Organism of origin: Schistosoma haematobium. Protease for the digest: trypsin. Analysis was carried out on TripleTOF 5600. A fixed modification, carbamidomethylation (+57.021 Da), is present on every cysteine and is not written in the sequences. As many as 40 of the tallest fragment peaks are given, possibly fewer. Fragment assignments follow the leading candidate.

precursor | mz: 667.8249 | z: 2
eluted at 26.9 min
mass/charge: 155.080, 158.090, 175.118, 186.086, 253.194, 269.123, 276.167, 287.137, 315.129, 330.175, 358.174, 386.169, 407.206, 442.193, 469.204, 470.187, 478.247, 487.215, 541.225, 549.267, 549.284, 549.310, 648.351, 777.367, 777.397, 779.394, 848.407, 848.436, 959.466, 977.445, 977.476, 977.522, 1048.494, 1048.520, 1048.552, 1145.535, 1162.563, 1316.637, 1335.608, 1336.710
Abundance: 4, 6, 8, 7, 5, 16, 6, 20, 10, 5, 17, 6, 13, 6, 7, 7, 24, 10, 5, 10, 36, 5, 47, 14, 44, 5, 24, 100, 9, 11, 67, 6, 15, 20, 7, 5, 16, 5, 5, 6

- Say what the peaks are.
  {"b2-H2O": 155.080, "y1-NH3": 158.090, "y1": 175.118, "b3-H2O": 269.123, "y2": 276.167, "b3": 287.137, "internal NAE": 315.129, "b4": 358.174, "internal NAEA": 386.169, "y3": 407.206, "b5-H2O": 469.204, "b5-NH3": 470.187, "y4": 478.247, "b5": 487.215, "b6-NH3": 541.225, "y5": 549.284, "y6": 648.351, "y7": 777.397, "y8": 848.436, "y9-H2O": 959.466, "y9": 977.476, "y10": 1048.520, "y11-NH3": 1145.535, "y11": 1162.563}

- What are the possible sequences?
  ATNAEAEVAAMTR (secure)

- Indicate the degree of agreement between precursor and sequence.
  The calculated m/z comes out at 667.8221, for an error of +4.2 ppm.

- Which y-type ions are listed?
  y1, y2, y3, y4, y5, y6, y7, y8, y9, y10 and y11.

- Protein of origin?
  Tropomyosin (Q26503), residues 78 to 90 (shared; other genes: 2).

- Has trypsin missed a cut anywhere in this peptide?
  No missed sites.